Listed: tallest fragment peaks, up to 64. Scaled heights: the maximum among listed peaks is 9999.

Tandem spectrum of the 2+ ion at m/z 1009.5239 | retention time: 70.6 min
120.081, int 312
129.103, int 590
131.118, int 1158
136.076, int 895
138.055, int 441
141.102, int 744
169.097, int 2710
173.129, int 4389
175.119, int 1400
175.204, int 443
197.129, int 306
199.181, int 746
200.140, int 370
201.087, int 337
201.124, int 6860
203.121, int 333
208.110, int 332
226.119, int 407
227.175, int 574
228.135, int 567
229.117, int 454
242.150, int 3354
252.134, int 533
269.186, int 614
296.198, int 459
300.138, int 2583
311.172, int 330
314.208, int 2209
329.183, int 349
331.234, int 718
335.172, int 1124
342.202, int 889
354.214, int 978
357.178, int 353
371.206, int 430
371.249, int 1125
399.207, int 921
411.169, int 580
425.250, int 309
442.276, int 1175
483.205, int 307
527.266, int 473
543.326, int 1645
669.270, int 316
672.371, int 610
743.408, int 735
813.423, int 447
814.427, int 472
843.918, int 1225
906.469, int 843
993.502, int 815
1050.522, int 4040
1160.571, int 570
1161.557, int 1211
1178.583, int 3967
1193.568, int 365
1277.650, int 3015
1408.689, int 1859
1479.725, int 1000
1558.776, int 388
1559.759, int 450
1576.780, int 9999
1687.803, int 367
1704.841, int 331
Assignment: SLLQPAMVQGSYAETAPVR [99%]
Chemical formula: C88H144N24O28S
Calculated mass: 2017.0303 Da
Bond coverage: 14 of 18
Protein: Methyl-accepting chemotaxis domain protein (TDE_0169, Q73RC1)
Organism: Treponema denticola
Precursor neutral mass: 2017.033 Da
Fragment assignments:
120.081, int 312 ?
129.103, int 590 ?
131.118, int 1158 ?
136.076, int 895 imm Y
138.055, int 441 ?
141.102, int 744 int(PA-CO)
169.097, int 2710 int(PA)
173.129, int 4389 a_2
175.119, int 1400 y_1
175.204, int 443 ?
197.129, int 306 int(PV)
199.181, int 746 int(LL-CO)
200.140, int 370 int(VQ-CO)
201.087, int 337 int(AE)
201.124, int 6860 b_2
203.121, int 333 ?
208.110, int 332 ?
226.119, int 407 int(QP)
227.175, int 574 int(LL)
228.135, int 567 int(VQ)
229.117, int 454 ?
242.150, int 3354 int(LQ)
252.134, int 533 ?
269.186, int 614 ?
296.198, int 459 b_3-H2O
300.138, int 2583 int(PAM)
311.172, int 330 ?
314.208, int 2209 b_3
329.183, int 349 ?
331.234, int 718 ?
335.172, int 1124 ?
342.202, int 889 ?
354.214, int 978 y_3-NH3
357.178, int 353 ?
371.206, int 430 ?
371.249, int 1125 ?
399.207, int 921 int(PAMV)
411.169, int 580 ?
425.250, int 309 y_4-NH3
442.276, int 1175 y_4
483.205, int 307 ?
527.266, int 473 int(PAMVQ)
543.326, int 1645 y_5
669.270, int 316 ?
672.371, int 610 y_6
743.408, int 735 y_7
813.423, int 447 ?
814.427, int 472 ?
843.918, int 1225 y_16-H2O 2+
906.469, int 843 y_8
993.502, int 815 y_9
1050.522, int 4040 y_10
1160.571, int 570 y_11-H2O
1161.557, int 1211 y_11-NH3
1178.583, int 3967 y_11
1193.568, int 365 ?
1277.650, int 3015 y_12
1408.689, int 1859 y_13
1479.725, int 1000 y_14
1558.776, int 388 ?
1559.759, int 450 ?
1576.780, int 9999 b_15
1687.803, int 367 y_16-NH3
1704.841, int 331 y_16

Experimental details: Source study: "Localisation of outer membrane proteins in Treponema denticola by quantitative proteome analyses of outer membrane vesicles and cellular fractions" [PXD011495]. Organism(s): Treponema denticola ATCC 35405. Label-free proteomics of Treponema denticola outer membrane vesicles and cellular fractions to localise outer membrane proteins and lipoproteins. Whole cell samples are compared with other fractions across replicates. Experimental condition: strain: ATCC 35405. The digestion used trypsin. Peptides were fragmented with HCD and the spectra were recorded on Q Exactive.